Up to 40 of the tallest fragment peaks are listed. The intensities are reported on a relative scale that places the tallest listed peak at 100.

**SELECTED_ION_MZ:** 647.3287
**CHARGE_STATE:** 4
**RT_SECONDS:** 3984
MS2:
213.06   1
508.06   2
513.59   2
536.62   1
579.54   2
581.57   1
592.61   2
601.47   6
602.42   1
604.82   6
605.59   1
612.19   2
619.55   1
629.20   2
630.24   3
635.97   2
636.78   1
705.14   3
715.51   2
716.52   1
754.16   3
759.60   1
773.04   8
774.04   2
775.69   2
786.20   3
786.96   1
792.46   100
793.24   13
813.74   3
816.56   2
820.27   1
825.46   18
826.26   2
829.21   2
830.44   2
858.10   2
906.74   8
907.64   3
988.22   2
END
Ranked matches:
1. IVDFHYPGLDEVEQ(+0.98)LAAHVTGFK: fairly confident, 95%
Chemical formula: C120H176N28O36 | Precursor mass error: +2.1 ppm | Explained intensity: 68% | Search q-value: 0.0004 | Order not shown by the fragments: D3-H5, P7-L9, E11-V12, E13-K23
Assigned peaks:
mz,ion
792.46,y21^3
825.46,y22^3
773.04,y14^2
906.74,y17^2
604.82,y17^3
601.47,y11^2
715.51,y13^2
612.19,b5

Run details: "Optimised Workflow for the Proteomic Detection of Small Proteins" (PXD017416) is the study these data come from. The sample was taken from Bacillus subtilis subsp. subtilis str. 168. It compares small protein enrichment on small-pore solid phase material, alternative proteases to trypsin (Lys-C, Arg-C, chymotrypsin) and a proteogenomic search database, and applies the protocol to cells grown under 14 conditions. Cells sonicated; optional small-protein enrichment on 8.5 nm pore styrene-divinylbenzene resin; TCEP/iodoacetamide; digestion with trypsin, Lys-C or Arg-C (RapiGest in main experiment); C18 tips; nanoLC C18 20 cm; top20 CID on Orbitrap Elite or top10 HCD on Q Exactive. Sample details: strain: 168 trp+; material: cells (intracellular proteins); extract: Lys-C digest; method: LTQ Orbitrap Elite, CID. Digest: trypsin. Fragmentation technique: CID. Fragment m/z values are accurate only to about 0.5.